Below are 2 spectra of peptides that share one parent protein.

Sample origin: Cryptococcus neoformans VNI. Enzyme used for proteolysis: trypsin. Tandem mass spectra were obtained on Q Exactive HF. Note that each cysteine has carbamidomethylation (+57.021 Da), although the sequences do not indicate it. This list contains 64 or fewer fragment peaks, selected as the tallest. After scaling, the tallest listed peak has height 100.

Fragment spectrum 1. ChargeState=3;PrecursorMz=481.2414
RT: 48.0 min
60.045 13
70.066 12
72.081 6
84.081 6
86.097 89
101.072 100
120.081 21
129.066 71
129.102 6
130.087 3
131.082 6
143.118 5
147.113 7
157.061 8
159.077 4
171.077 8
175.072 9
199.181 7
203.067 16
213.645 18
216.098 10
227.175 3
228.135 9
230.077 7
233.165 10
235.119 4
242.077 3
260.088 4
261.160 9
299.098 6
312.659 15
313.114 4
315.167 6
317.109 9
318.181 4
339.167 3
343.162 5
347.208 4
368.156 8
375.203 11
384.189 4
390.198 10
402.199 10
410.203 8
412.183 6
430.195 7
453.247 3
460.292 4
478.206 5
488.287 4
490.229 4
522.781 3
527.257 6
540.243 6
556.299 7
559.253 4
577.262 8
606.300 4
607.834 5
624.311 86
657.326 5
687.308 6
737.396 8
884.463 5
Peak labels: y1 +K (147.113); y3 +NE (390.198); y4 +H (527.257); y5 +P (624.311); y5(2+) (312.659); y6 +I (737.396); y7 +F (884.463); y10(2+) +GGI (556.299); y12(2+) +SD (657.326); b2 +GA (129.066); b3 +S (216.098); y1-18 (129.102); y1-17 (130.087); y5-18 (606.300); b4-18 (313.114); b7-18 (540.243); b8-18 (687.308); a2 (101.072); internal AS-28 (131.082); internal AS (159.077); internal SD-28 (175.072); internal SD (203.067); internal GGI (228.135); internal DGG (230.077); internal IF-28 (233.165); internal PH (235.119); internal SDG-18 (242.077); internal SDG (260.088); internal IF (261.160); internal SDGG (317.109); internal GIF (318.181); internal DGGI (343.162); internal GGIF (375.203); internal PHNE (478.206); immonium S (60.045); immonium P (70.066); immonium K-17 (84.081); immonium L/I (86.097); immonium F (120.081)
Shortlist:
  GASDGGIFIPHNEK, confident

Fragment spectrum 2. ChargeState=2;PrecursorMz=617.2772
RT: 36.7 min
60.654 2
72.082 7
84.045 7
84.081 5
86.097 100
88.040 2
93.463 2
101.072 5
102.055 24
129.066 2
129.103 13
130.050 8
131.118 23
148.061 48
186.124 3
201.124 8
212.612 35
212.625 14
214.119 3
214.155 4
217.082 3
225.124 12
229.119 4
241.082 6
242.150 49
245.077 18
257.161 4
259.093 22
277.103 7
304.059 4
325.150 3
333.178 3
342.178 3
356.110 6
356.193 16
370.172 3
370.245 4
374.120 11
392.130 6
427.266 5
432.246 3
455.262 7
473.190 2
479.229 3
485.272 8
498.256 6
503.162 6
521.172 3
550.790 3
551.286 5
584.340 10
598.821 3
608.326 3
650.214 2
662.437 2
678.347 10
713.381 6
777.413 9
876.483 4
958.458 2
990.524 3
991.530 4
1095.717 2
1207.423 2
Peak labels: y1 +E (148.061); y2 +E (277.103); y3 +D (392.130); y4 +E (521.172); y5 +E (650.214); b2 +AG (129.066); b3 +K (257.161); b4 +L (370.245); b5 +D (485.272); b6 +V (584.340); b7 +E (713.381); b9(2+) +ED (479.229); y1-18 (130.050); y2-18 (259.093); y3-18 (374.120); y4-18 (503.162); a2 (101.072); internal GK (186.124); internal LD-28 (201.124); internal ED-28 (217.082); internal LD (229.119); internal ED (245.077); internal DVEE (473.190); immonium V (72.082); immonium E-18 (84.045); immonium K-17 (84.081); immonium L/I (86.097); immonium D (88.040); immonium E (102.055)
Shortlist:
  AGKLDVEEDEE, confident

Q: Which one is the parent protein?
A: Large subunit ribosomal protein L5e (CNAG_02928, J9VMD3).

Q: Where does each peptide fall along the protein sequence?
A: GASDGGIFIPHNEK (166-179), AGKLDVEEDEE (294-304).

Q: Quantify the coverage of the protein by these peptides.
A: They cover 8% of the protein, 25 of its 304 residues.